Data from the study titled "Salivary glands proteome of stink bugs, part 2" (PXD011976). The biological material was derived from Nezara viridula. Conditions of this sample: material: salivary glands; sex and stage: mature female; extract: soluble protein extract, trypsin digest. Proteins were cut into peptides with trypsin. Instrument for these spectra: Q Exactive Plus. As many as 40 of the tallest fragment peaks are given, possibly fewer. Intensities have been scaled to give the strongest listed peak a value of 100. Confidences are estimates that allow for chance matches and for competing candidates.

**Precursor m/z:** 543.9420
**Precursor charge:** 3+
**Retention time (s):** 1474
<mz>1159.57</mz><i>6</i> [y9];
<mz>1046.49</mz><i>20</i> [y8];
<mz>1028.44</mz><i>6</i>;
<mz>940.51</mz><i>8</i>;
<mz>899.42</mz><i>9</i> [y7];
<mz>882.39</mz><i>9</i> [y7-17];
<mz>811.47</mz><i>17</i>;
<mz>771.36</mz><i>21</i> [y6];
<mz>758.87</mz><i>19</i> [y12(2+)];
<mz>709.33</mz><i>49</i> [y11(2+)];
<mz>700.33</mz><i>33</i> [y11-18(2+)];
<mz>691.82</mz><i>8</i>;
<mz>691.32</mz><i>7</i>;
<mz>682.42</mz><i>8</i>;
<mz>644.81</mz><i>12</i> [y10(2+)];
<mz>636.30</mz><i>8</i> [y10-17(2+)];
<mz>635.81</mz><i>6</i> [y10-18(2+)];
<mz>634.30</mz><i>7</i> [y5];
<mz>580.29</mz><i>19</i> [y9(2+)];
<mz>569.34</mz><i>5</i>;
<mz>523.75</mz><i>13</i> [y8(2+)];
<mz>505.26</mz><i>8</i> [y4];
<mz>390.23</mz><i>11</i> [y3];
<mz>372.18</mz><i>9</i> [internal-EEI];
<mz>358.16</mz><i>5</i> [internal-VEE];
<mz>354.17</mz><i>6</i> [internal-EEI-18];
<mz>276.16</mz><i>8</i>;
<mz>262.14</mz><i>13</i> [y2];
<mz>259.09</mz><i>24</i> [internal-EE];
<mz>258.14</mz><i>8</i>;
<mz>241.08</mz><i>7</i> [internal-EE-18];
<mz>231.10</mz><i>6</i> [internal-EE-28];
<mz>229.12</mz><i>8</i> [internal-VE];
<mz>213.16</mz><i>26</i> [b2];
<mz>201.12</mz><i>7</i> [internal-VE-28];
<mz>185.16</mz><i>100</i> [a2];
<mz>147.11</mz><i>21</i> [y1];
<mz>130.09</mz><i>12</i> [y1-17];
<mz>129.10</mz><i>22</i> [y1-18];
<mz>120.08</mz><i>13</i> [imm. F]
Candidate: LVEEIFQHEDKDK
Posterior probability: 99%
Molecular formula: C72H112N18O25
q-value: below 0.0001
Protein match: peptidylprolyl isomerase (NEZAVI_LOCUS1683, A0A9P0E8S2)
Order taken from the database: none